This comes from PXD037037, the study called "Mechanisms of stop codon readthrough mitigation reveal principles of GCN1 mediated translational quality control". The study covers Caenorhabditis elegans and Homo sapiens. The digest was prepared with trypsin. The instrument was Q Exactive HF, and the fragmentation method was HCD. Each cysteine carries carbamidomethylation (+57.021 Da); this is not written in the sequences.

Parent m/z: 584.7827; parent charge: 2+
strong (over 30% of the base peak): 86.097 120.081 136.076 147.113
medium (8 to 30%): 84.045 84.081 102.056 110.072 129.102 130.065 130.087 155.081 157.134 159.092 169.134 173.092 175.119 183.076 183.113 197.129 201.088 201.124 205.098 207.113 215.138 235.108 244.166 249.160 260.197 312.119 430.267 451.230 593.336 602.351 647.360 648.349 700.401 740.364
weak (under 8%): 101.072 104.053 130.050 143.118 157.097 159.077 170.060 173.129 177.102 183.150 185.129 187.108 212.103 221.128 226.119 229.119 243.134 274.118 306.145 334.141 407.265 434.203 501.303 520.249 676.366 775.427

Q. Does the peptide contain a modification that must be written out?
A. Yes. What should be reported: oxidation on M5.

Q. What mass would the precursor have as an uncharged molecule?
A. 1167.551 Da, where the mass equals 2 times (m/z − 1.00728).

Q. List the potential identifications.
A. EAEVM[Oxidation]ADFLK (99%)

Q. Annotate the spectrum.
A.
| m/z | ion |
|---|---|
| 84.045 | imm. E-H2O |
| 84.081 | imm. K-NH3 |
| 86.097 | imm. L/I |
| 102.056 | a1 |
| 104.053 | imm. M |
| 120.081 | imm. F |
| 129.102 | y1-H2O |
| 130.087 | y1-NH3 |
| 147.113 | y1 |
| 173.092 | a2 |
| 183.076 | b2-H2O |
| 201.088 | b2 |
| 260.197 | y2 |
| 312.119 | b3-H2O |
| 334.141 | ADF internal |
| 407.265 | y3 |
| 676.366 | y6-CH4SO |
| 740.364 | y6 |